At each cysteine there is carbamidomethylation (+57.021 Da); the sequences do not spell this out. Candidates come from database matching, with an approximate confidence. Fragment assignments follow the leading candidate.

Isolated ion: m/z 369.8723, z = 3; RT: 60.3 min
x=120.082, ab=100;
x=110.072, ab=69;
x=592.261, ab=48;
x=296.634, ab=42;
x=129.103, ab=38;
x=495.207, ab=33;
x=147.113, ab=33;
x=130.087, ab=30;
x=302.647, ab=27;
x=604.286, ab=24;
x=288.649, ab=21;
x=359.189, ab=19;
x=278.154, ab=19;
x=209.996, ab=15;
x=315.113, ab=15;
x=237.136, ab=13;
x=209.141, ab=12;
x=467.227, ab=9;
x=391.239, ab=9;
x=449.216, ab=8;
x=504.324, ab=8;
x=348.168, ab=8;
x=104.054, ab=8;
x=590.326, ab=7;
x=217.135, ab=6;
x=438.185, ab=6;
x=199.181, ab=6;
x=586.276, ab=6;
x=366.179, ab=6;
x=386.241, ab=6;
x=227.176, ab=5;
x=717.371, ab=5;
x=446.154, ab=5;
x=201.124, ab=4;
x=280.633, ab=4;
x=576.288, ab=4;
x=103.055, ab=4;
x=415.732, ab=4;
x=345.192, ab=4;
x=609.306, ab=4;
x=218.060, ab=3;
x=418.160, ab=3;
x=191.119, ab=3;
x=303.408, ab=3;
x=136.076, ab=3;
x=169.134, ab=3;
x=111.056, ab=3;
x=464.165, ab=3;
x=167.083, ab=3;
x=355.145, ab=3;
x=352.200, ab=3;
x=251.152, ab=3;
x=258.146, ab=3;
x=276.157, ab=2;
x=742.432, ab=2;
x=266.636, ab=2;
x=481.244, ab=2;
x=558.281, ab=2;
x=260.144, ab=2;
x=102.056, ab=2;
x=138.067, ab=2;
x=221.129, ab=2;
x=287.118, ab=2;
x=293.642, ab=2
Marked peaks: 102.06 = immonium E, 104.05 = immonium M, 110.07 = immonium H, 129.10 = y1-H2O, 130.09 = y1-NH3, 147.11 = y1, 199.18 = LL-CO internal, 209.14 = a2, 227.18 = LL internal, 237.14 = b2, 251.15 = HL internal, 260.14 = y2-H2O, 278.15 = y2, 293.64 = b5-H2O++, 302.65 = b5++, 348.17 = b3-H2O, 352.20 = THL internal, 359.19 = b6++, 366.18 = b3, 391.24 = y3, 415.73 = b7++, 449.22 = b4-H2O, 467.23 = b4, 481.24 = ETHL internal, 504.32 = y4, 576.29 = a5, 586.28 = b5-H2O, 604.29 = b5, 717.37 = b6, 742.43 = y6
Best hit: HVETHLLMK
P(correct): 99%
Close rivals: none in contention
Precursor mass error: +4.0 ppm | Bonds covered: 7 of 8 | Source protein: Small ribosomal subunit protein mS33 (mRpS33, Q9VEV5) | Location: 63-71 | Taxon: Drosophila melanogaster | Order not fixed by the main ion series: H1-V2

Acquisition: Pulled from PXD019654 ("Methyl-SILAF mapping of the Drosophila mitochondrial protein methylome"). The sample originates from Drosophila melanogaster. The proteins had been digested by trypsin. How were the ions fragmented? By HCD.